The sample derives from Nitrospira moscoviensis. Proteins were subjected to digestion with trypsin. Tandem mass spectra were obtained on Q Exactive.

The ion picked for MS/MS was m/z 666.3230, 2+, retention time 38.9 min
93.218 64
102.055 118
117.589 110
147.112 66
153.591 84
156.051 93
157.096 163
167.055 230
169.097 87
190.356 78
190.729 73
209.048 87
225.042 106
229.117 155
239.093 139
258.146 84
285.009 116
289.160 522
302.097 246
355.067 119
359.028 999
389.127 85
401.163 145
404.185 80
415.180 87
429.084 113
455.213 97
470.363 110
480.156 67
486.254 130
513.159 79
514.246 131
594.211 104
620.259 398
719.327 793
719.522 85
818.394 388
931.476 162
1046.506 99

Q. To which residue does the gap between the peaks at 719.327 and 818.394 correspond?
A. Subtraction gives 99.067, which matches the residue mass of valine (V) (99.068).

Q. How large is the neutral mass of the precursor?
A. The value is 1330.631 Da, the product of (m/z − 1.00728) and 2.

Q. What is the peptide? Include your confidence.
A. VGEDLVVSEDNR - 0.99

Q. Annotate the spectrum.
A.
E immonium: 102.055
b2: 157.096
internal DL: 229.117
a3: 258.146
y2: 289.160
internal GED: 302.097
b4: 401.163
y3: 404.185
internal GEDL: 415.180
a5: 486.254
b5: 514.246
y5: 620.259
y6: 719.327
y7: 818.394
y8: 931.476
y9: 1046.506

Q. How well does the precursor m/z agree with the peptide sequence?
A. m/z calculated: 666.3255. Resulting error: -3.8 ppm.